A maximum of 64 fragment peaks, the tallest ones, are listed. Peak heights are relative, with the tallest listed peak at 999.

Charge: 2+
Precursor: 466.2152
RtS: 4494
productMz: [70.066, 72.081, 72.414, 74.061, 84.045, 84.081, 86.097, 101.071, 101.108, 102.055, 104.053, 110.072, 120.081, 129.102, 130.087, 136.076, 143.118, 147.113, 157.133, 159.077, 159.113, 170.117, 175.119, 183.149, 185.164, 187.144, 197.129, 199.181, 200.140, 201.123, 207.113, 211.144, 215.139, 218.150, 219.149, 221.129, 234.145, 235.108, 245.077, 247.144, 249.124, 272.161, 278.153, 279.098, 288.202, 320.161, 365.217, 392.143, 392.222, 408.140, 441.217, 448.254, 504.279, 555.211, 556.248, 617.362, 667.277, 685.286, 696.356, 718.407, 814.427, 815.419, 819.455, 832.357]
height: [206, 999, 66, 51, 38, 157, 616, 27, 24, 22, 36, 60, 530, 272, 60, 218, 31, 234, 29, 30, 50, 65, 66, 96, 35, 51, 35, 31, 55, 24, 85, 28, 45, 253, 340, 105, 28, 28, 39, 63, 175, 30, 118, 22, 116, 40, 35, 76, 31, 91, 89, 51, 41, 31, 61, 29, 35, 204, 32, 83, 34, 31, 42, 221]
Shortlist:
  VFEDYMK [99%]
PTMs: none
Formula: C43H62N8O13S
Precursor error: +0.2 ppm
Intensity explained: 57%
Backbone bonds with an ion: 6 of 6
From protein: 1-aminocyclopropane-1-carboxylate oxidase 4 (ACO4, Q06588)
Residues: 283-289
Organism: Arabidopsis thaliana
Observed mass: 930.416 Da
Specificity: one end was not made by the enzyme
Order taken from the database: none
Peak annotations:
72.081,Imm-V
84.045,Imm-E-H2O
84.081,Imm-K-NH3
101.108,Imm-K
102.055,Imm-E
104.053,Imm-M
120.081,Imm-F
129.102,y1-H2O
130.087,y1-NH3
136.076,Imm-Y
147.113,y1
219.149,a2
245.077,int. ED
247.144,b2
278.153,y2
279.098,int. DY
392.143,int. FED
408.140,int. EDY
441.217,y3
555.211,int. FEDY
556.248,y4
667.277,y5-H2O
685.286,y5
832.357,y6

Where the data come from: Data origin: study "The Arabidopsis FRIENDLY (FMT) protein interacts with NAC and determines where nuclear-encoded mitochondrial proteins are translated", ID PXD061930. Derived from Arabidopsis thaliana. Experimental condition: material: seedlings; time: 8 days growth, 6 h biotin labelling; medium: liquid medium; extract: streptavidin-purified biotinylated proteins, on-bead trypsin digest. The protein sample was treated with trypsin for digestion. The data come from Q Exactive Plus.